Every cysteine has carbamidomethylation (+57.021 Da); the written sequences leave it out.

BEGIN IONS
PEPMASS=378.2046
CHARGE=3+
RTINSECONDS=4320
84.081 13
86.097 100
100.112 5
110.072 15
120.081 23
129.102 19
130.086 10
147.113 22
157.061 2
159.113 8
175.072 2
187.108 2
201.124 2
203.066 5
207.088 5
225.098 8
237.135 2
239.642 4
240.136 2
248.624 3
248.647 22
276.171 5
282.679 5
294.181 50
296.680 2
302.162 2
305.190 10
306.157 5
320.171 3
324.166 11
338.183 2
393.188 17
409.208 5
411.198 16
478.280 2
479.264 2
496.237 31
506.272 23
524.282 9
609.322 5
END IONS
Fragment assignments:
ion	m/z
y1	147.11
y2	294.18
y3	409.21
y4	496.24
y4++	248.62
y5	609.32
b2	187.11
b3	324.17
b4	411.20
b5	524.28
y1-H2O	129.10
y1-NH3	130.09
y2-H2O	276.17
b3-H2O	306.16
b4-H2O	393.19
b5-H2O	506.27
a2	159.11
internal SD-CO	175.07
internal SL	201.12
internal SD	203.07
internal HS-H2O	207.09
internal HS	225.10
internal VH	237.14
internal HSL-H2O	320.17
internal HSL	338.18
immonium K-NH3	84.08
immonium L/I	86.10
immonium H	110.07
immonium F	120.08
Ranking:
1. SVHSLISDFK (confidence 99%)
Modifications: none; Chemical formula: C51H81N13O16; Theoretical neutral mass: 1131.5924 Da; Precursor mass error: -0.4 ppm; Explained intensity: 88%; Bonds covered: 8 of 9; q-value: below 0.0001; Taxon: Mus musculus; Neutral mass: 1131.592 Da

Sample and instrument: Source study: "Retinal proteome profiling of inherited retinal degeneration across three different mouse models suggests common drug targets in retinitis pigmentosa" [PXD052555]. Origin (species): Mus musculus. Protease used: trypsin. The fragmentation method was HCD, and the measurements were made on Q Exactive.